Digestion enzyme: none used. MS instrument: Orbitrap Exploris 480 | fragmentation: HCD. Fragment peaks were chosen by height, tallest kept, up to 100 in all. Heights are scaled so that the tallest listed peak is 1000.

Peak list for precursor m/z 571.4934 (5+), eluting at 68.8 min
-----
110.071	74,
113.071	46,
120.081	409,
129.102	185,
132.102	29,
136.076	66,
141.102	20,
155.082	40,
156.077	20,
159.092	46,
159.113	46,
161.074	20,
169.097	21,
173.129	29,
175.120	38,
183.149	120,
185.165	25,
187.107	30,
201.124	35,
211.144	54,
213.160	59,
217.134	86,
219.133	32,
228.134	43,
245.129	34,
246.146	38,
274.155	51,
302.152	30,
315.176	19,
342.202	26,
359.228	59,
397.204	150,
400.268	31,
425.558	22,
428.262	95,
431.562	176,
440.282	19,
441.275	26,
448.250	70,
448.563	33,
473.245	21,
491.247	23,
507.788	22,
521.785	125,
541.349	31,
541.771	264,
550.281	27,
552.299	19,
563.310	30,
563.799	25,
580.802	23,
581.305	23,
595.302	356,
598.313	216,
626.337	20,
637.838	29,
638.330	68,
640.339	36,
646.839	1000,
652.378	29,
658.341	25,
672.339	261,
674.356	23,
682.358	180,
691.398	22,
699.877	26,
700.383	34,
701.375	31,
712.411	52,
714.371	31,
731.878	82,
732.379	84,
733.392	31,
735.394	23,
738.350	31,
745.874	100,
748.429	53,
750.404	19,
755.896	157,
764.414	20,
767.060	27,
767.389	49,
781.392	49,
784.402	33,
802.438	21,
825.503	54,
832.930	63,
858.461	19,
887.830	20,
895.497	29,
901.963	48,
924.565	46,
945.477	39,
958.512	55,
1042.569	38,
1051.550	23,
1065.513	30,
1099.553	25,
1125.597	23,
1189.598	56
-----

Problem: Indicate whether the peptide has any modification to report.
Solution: Yes, namely oxidation on M9.

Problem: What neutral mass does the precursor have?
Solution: 2852.431 Da, obtained as 5 × (m/z − 1.00728).

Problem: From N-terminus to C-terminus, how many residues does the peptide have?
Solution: Length: 24 residues.

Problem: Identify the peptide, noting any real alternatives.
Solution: PFPRLHFFM[Oxidation]PGFAPLTSRGSQQYR
How sure: 99%

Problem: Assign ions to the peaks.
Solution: 646.839 = y11 2+; 120.081 = immonium F; 595.302 = b9 2+; 541.771 = y9 2+; 672.339 = b11 2+; 598.313 = y10 2+; 682.358 = y12 2+; 431.562 = y11 3+; 755.896 = y13 2+; 397.204 = b9 3+; 521.785 = b8 2+; 183.149 = internal PL-CO; 745.874 = b12 2+; 217.134 = a2; 110.071 = immonium H; 448.250 = b7 2+; 638.330 = y11-NH3 2+; 136.076 = immonium Y; 832.930 = y15 2+; 1189.598 = b9; 211.144 = internal PL; 748.429 = b6; 781.392 = b13 2+; 155.082 = internal PG; 1042.569 = b8; 175.120 = y1; 245.129 = b2; 784.402 = y14 2+; 448.563 = b11 3+; 738.350 = y6; 1065.513 = y9-NH3; 302.152 = internal PGF; 895.497 = b7; 637.838 = y11-H2O 2+; 1125.597 = b9-CH4SO; 491.247 = y8 2+; 169.097 = internal AP; 141.102 = internal AP-CO

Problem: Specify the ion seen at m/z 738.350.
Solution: Identity of m/z 738.350: y6 - the last 6 residues (GSQQYR), charge 1+.